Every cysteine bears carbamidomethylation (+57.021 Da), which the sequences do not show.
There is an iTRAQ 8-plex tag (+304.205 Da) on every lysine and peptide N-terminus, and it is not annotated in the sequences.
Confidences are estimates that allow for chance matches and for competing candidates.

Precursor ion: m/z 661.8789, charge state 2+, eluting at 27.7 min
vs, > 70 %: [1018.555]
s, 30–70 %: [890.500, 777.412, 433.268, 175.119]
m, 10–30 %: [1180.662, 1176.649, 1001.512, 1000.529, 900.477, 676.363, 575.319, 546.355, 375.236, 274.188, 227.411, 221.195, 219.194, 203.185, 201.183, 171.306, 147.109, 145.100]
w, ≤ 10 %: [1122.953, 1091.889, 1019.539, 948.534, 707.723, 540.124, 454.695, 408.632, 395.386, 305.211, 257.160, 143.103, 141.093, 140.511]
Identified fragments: 175.119 (y1); 274.188 (y2); 375.236 (y3); 575.319 (y5); 676.363 (y6); 777.412 (y7); 890.500 (y8); 433.268 (b1); 546.355 (b2); 948.534 (b6); 257.160 (y2-17); 305.211 (cleaved tag)
Possible identities:
#1 QITTAETVR: very strong, 99%
Modified residues: only the fixed ones; Molecular formula: C49[13C]7H99N16[15N]O19; Error: -5.7 ppm; Share of listed intensity explained: 42%; Backbone bonds with an ion: 7 of 8; Neutral mass: 1321.743 Da

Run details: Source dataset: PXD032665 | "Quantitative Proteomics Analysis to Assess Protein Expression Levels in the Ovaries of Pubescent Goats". Source organism: Capra hircus. Sample details: strain: Anhui white goat; material: ovary; itraq mix: prepubertal and pubertal ovaries. Proteins were cut into peptides with trypsin. Instrument for these spectra: Q Exactive HF.